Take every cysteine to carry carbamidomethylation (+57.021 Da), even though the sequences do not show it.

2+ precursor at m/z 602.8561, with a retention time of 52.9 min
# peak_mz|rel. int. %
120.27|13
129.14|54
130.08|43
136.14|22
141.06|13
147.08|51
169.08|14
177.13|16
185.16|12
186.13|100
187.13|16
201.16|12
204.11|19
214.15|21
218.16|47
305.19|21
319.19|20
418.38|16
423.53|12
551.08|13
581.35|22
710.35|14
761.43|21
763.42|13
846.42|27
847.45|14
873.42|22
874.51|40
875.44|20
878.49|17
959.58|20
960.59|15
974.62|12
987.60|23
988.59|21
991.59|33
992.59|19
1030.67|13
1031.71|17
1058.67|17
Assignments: 147.08 (y1), 218.16 (y2), 763.42 (y6), 878.49 (y7), 991.59 (y8), 214.15 (b2), 761.43 (b6), 874.51 (b7), 987.60 (b8), 1058.67 (b9), 129.14 (y1-18), 201.16 (y2-17), 974.62 (y8-17), 581.35 (b5-17), 186.13 (a2), 959.58 (a8), 1030.67 (a9), 136.14 (immonium Y), 875.44 (b7 isotope), 992.59 (y8 isotope)
Proposed sequence: NVLDRYILAK
Confidence in the match: very high
Molecular formula: C55H93N15O15
Precursor mass error: +0.1 ppm
Explained intensity: 62%
Protein: Isoleucine--tRNA ligase (ileS, A0QX46)
Residues: 697-706
Organism: Mycolicibacterium smegmatis

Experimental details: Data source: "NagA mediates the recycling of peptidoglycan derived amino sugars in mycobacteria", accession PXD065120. The biological source of the sample is Mycolicibacterium smegmatis. Proteolysis was carried out with trypsin. Measurements were performed with Orbitrap Fusion as the instrument. Fragment masses are of low resolution, good to about 0.5 m/z.